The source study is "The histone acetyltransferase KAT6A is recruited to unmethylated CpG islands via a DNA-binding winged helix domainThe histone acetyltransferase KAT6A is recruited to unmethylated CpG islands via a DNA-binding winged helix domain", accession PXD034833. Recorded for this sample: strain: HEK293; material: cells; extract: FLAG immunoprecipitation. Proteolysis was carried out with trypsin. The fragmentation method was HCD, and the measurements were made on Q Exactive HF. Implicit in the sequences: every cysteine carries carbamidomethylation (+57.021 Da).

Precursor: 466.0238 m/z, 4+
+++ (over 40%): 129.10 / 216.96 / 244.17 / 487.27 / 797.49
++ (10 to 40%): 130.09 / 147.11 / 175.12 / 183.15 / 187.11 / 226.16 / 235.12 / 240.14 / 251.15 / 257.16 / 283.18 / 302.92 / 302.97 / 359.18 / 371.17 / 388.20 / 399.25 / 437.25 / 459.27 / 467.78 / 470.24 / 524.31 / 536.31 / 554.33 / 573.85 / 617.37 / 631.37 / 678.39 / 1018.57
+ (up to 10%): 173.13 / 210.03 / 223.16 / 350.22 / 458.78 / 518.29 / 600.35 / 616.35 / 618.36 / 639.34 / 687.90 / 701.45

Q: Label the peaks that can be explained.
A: 147.11 is y1 +K | 244.17 is y2 +P | 797.49 is y8 | 399.25 is y8++ | 467.78 is y9++ +H | 524.31 is y10++ +L | 573.85 is y11++ +V | 631.37 is y12++ +D | 687.90 is y13++ +I | 257.16 is b2 +KQ | 388.20 is b3 +M | 487.27 is b4 +V | 600.35 is b5 +I | 129.10 is y1-H2O | 130.09 is y1-NH3 | 226.16 is y2-H2O | 458.78 is y9-H2O++ | 240.14 is b2-NH3 | 371.17 is b3-NH3 | 470.24 is b4-NH3 | 459.27 is a4 | 223.16 is int. LH-CO | 235.12 is int. HP | 251.15 is int. LH | 283.18 is int. PGK | 350.22 is int. VLH | 359.18 is int. QMV | 554.33 is int. PGKATV

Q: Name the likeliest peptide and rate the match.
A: KQMVIDVLHPGKATVPK
Estimated probability: 99%